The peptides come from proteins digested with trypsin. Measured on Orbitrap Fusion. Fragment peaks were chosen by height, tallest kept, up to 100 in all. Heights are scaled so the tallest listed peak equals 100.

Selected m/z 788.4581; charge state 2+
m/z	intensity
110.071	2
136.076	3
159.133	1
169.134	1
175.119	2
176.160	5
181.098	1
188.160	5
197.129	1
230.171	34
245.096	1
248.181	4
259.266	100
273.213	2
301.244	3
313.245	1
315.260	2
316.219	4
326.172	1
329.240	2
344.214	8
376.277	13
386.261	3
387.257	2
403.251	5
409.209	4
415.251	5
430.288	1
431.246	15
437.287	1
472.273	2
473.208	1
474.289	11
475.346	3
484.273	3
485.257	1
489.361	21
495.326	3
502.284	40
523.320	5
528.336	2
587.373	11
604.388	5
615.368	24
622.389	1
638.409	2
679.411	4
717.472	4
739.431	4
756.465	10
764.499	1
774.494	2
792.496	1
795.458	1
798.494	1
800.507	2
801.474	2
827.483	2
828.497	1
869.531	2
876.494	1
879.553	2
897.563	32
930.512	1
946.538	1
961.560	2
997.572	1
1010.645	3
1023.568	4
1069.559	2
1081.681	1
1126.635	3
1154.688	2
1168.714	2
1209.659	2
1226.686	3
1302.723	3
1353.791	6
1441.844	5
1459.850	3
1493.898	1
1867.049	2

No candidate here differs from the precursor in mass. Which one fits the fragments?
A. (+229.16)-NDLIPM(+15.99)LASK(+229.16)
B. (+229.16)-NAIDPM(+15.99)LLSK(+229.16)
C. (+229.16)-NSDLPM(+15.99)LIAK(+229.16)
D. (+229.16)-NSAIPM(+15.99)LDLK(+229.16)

(+229.16)-NSAIPM(+15.99)LDLK(+229.16), candidate D. Matched b and y ions by option: 2 for A, 4 for B, 3 for C and 9 for D.

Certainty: fairly high, 90%
What each peak is:
m/z 502.284: b3
m/z 230.171: cleaved tag
m/z 897.563: y6-64
m/z 615.368: b4
m/z 489.361: y2
m/z 431.246: b2
m/z 376.277: y1
m/z 587.373: a4
m/z 474.289: a3
m/z 756.465: p-64(2+)
m/z 344.214: b1
m/z 604.388: y3
m/z 403.251: a2
m/z 717.472: y4
m/z 1023.568: b8-64
m/z 316.219: a1
m/z 1010.645: y7-64
m/z 484.273: b3-18
m/z 800.507: y5-64
m/z 961.560: y6
m/z 1069.559: b8-18
m/z 1168.714: y9-64
m/z 485.257: b3-17
m/z 473.208: int PM(+15.99)LD
m/z 795.458: b6-64
m/z 1081.681: y8-64